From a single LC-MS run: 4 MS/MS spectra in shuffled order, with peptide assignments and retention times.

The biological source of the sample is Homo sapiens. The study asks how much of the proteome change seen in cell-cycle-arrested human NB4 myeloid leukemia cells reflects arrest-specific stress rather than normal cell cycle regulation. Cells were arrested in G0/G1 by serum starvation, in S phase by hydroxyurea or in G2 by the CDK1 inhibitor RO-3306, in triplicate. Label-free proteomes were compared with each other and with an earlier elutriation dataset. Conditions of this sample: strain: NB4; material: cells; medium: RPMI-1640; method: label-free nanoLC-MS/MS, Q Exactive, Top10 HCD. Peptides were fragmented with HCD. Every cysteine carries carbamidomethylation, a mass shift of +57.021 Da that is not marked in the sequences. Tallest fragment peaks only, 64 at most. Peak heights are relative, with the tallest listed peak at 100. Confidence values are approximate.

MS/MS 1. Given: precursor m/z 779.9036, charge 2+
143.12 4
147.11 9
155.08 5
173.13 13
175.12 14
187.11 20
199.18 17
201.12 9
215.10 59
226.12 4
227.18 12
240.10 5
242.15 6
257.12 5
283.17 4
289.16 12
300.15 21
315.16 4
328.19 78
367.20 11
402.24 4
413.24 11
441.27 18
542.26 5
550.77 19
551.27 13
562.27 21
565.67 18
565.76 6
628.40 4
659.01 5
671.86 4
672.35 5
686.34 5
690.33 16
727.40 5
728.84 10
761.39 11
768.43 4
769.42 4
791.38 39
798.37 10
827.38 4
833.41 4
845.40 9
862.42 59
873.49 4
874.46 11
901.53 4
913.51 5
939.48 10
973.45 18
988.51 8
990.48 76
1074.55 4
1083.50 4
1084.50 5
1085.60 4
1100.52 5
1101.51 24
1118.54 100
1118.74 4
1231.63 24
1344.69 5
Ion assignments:
y9: 1118.54
b3: 328.19
y8: 990.48
y7: 862.42
b2: 215.10
y6: 791.38
y10: 1231.63
y9-17: 1101.51
y4: 562.27
a2: 187.11
y9-18^2+: 550.77
y8-17: 973.45
b4: 441.27
int(LI-28): 199.18
y5: 690.33
y1: 175.12
y9-17^2+: 551.27
int(LI): 227.18
y2: 289.16
y7-17: 845.40
int(IQ): 242.15
int(QQ): 257.12
y9-18: 1100.52
y11: 1344.69
b7: 768.43
y3: 402.24
Suggested sequence: DVLIQQATQCLNR (confidence 0.99)
RT: 69.5 min

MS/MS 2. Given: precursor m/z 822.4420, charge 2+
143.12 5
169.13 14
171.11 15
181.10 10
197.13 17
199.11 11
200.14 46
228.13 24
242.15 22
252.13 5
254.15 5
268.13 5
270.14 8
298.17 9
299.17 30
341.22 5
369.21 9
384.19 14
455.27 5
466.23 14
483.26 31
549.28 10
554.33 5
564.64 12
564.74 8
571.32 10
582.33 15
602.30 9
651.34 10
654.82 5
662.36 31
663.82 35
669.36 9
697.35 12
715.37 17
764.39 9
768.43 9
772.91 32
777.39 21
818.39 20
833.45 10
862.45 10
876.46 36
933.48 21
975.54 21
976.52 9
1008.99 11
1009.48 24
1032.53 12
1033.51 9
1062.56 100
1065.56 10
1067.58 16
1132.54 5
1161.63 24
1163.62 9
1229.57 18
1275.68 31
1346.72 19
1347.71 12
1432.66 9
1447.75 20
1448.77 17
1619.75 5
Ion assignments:
y9: 1062.56
y7: 876.46
y14^2+: 772.91
y5: 662.36
b5: 483.26
y11: 1275.68
y10: 1161.63
y8: 975.54
y6: 777.39
y13: 1447.75
y12: 1346.72
y13-18^2+: 715.37
b2: 197.13
int(PT-28): 171.11
b6: 582.33
int(PTAN): 384.19
b5-17: 466.23
a2: 169.13
int(PT): 199.11
b7-18: 651.34
y4: 549.28
int(PT-18): 181.10
b3: 298.17
b8: 768.43
b7: 669.36
b4: 369.21
y14-17^2+: 764.39
int(PTA): 270.14
a4: 341.22
int(PTA-18): 252.13
a6: 554.33
a5: 455.27
Suggested sequence: VPTANVSVVDLTCRL (confidence 0.99)
RT: 84.3 min

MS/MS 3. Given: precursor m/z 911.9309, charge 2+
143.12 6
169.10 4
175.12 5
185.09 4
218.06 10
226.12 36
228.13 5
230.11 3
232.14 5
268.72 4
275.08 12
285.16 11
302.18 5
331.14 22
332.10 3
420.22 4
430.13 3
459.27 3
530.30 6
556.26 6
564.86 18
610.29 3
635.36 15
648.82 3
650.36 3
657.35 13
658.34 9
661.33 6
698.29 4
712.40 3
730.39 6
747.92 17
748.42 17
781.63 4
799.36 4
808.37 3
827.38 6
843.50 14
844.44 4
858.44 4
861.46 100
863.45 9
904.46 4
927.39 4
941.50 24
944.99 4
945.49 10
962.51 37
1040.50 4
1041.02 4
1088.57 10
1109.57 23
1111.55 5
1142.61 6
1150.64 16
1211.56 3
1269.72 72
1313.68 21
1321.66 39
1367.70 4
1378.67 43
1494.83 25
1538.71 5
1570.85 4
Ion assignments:
y8: 861.46
y13: 1378.67
y12: 1321.66
y9: 962.51
y10: 1109.57
b3: 285.16
y9-17: 945.49
y5: 530.30
a2: 143.12
y12^2+: 661.33
y2: 232.14
y1: 175.12
y14: 1538.71
y8-17: 844.44
y4: 459.27
int(NCG): 332.10
Suggested sequence: GINCGPDFTPSFANLGR (confidence 0.99)
RT: 82.1 min

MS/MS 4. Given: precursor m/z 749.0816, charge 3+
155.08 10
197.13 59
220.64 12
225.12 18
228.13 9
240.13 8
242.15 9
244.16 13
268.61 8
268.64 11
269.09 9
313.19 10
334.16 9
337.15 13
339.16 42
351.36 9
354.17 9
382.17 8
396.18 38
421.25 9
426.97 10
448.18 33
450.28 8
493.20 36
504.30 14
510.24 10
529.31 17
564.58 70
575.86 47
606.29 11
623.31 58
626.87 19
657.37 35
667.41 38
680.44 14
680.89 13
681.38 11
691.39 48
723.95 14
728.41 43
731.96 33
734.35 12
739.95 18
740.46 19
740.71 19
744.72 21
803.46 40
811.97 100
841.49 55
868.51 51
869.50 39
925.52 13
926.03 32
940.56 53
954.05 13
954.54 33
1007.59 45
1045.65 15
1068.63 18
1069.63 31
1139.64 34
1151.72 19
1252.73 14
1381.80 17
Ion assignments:
y14^2+: 811.97
a2: 197.13
b6: 623.31
y7: 841.49
y8: 940.56
y15^2+: 868.51
y12^2+: 691.39
y6: 728.41
b3: 339.16
y14-17^2+: 803.46
b4: 396.18
b5-17: 493.20
y5: 657.37
y10: 1139.64
y11^2+: 626.87
b2: 225.12
y9: 1068.63
y12: 1381.80
y4: 529.31
y11: 1252.73
y16^2+: 925.52
y17^2+: 954.05
y2: 244.16
b7-17: 734.35
b6-17: 606.29
int(LAQ): 313.19
b5: 510.24
y7^2+: 421.25
int(LQ): 242.15
int(LN): 228.13
Suggested sequence: [Gln->pyro-Glu]-QLNGNLQLELAQVLAQERPK (confidence 0.99)
RT: 105.8 min